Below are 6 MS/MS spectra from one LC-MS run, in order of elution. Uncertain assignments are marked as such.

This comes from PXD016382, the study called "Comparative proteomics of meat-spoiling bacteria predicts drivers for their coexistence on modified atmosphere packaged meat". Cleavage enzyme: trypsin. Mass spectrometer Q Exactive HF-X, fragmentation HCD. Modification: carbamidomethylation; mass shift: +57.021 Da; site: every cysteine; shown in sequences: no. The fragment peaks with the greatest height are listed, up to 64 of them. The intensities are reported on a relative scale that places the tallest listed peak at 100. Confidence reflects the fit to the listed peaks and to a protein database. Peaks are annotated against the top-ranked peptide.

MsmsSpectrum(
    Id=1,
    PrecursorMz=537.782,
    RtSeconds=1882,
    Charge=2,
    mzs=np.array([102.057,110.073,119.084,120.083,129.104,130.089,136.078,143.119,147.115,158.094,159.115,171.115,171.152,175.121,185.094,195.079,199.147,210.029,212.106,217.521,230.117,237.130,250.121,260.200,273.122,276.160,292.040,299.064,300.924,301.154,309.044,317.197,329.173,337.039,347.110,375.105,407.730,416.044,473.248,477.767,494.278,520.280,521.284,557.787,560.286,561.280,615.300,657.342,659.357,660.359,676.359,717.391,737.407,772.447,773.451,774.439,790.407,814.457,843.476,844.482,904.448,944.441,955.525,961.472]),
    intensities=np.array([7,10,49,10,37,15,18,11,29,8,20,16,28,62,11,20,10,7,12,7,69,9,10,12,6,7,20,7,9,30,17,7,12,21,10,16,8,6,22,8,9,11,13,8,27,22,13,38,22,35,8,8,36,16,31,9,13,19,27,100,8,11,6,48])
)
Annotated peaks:
129.104 y1-H2O
130.089 y1-NH3
143.119 a2
147.115 y1
171.115 b2
260.200 y2
676.359 y6
790.407 y7
904.448 y8
944.441 y9-NH3
961.472 y9
Candidate sequences:
1. IGNNDSDVIK [probable]
Apparently also in the isolation window: TQALVNEAAR, charge 2, m/z 536.80; its peaks: y1 175.121, b2 230.117, b3 301.154, y3 317.197, y5 560.286, y6 659.357, y7 772.447, y8 843.476

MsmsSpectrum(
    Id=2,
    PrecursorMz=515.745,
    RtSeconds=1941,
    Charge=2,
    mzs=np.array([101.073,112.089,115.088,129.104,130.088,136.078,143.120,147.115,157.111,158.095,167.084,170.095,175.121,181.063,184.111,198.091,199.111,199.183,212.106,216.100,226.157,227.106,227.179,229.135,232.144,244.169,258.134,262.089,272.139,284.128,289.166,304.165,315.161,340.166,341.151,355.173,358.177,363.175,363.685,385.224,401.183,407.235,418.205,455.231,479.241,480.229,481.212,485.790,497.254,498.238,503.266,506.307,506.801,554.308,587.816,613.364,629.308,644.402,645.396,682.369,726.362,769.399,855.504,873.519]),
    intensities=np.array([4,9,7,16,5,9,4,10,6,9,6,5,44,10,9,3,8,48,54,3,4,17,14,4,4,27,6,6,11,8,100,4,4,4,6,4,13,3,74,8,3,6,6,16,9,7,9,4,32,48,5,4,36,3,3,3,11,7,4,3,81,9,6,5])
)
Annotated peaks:
101.073 Q immonium
129.104 y1-H2O
130.088 y1-NH3
136.078 Y immonium
147.115 y1
198.091 b2-CH4SO
226.157 y2-H2O
244.169 y2
262.089 b2
407.235 y3
554.308 y4
682.369 y5
769.399 y6
Candidate sequences:
1. NM(+15.99)SQFYPK [probable]

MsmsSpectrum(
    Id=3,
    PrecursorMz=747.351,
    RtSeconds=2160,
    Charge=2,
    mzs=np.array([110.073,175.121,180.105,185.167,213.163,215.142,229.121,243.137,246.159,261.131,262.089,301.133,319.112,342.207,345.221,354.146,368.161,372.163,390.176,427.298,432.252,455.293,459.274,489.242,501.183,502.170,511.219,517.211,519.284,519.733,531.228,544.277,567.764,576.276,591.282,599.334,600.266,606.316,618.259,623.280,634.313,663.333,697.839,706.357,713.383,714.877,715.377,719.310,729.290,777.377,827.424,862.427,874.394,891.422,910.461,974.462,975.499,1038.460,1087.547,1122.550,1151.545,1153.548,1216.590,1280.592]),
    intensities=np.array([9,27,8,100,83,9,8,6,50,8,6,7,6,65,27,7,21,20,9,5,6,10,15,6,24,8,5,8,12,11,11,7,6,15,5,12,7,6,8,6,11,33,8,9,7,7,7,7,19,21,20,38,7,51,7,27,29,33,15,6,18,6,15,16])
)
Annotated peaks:
345.221 y3
354.146 b4-H2O
432.252 y4
501.183 b5-H2O
502.170 b5-NH3
519.284 y5
634.313 y6
862.427 y8
1122.550 y10
Candidate sequences:
1. EAGNM(+15.99)IDLDSSPTK [probable]
Apparently also in the isolation window: LVELM(+15.99)NNGM(+15.99)NVAR, charge 2, m/z 746.88; its peaks: y1 175.121, b2 213.163, y2 246.159, b3 342.207, b4 455.293, y4 459.274, y6 663.333, y7 777.377, y8 891.422, y9 1038.460, y10 1151.545, y11 1280.592

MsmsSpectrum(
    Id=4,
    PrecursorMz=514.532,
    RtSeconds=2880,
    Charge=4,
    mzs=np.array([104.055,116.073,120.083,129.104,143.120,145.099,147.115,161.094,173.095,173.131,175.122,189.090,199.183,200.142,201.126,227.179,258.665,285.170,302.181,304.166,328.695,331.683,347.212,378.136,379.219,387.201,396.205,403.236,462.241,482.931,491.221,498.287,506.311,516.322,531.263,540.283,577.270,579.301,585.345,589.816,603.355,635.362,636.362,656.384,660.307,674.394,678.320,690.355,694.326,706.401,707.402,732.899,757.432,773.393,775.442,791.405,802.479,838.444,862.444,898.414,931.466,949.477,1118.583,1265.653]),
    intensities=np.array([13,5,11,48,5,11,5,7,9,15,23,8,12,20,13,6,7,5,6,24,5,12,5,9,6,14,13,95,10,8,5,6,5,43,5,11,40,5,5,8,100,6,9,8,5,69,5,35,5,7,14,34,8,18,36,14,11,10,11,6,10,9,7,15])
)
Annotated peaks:
104.055 M immonium
129.104 y1-H2O
147.115 y1
285.170 b3
498.287 b6
540.283 b11^2
589.816 b12^2
Candidate sequences:
1. RGAVGGMLAHEVPYEELVK [uncertain]

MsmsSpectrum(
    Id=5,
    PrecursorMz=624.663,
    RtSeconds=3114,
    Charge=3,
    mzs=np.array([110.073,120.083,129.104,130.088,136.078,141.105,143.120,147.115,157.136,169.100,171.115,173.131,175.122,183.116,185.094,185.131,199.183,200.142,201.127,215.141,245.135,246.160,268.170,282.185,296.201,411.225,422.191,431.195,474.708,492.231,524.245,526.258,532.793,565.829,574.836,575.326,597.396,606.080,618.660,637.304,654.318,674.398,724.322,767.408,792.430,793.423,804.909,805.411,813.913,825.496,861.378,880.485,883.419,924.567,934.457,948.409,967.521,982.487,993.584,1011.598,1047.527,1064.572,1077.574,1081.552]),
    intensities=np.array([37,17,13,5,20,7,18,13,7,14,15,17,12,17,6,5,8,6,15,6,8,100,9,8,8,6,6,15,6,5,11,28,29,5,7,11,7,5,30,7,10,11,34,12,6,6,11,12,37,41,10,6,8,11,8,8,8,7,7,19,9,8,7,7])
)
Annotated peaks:
110.073 H immonium
175.122 y1
246.160 y2
422.191 y7-H2O^2
431.195 y7^2
474.708 y8^2
492.231 y4
524.245 y9^2
565.829 b10-H2O^2
574.836 b10^2
618.660 precursor-H2O^3
724.322 y6
804.909 b14-H2O^2
805.411 b14-H2O^2 isotope
813.913 b14^2
825.496 b7
861.378 y7
924.567 b8
948.409 y8
993.584 b9-H2O
1011.598 b9
Candidate sequences:
1. IRDVILDVSHTMMDAR [probable]
Apparently also in the isolation window: IAPSILSADFSK, charge 2, m/z 624.85; its peaks: y1 147.115, b2 185.131, b3 282.185, y6 654.318, y7 767.408, y8 880.485, y9 967.521, y10 1064.572

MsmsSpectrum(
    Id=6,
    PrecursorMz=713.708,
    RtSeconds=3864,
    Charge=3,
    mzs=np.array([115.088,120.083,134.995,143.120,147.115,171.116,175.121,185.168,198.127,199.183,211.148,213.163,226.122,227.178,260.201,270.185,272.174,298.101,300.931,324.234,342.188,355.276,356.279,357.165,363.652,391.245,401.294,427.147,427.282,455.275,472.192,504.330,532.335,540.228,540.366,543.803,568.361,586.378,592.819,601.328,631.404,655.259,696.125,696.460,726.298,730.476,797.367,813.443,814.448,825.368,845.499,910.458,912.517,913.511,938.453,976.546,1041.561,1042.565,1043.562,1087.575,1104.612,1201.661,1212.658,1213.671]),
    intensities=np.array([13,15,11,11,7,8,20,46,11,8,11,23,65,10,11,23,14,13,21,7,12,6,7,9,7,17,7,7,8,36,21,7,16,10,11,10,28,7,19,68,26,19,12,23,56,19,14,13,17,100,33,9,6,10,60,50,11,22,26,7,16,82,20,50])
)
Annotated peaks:
143.120 AV-CO internal
171.116 AV internal
175.121 y1
185.168 VL-CO internal
198.127 PQ-CO internal
199.183 LL-CO internal
211.148 LP internal
213.163 VL internal
226.122 PQ internal
227.178 LL internal
298.101 b2
357.165 PQM internal
363.652 b6^2
401.294 y3
427.147 b3
472.192 PQMD internal
532.335 y4
540.228 b4
543.803 y9-H2O^2
592.819 y10-NH3^2
601.328 y10^2
631.404 y5
655.259 b5
726.298 b6
730.476 y6
797.367 a7
825.368 b7
845.499 y7
910.458 a8
938.453 b8
976.546 y8
1087.575 y9-NH3
1104.612 y9
1201.661 y10
Candidate sequences:
1. HCEIDAVLPQMDVVMLLR [secure]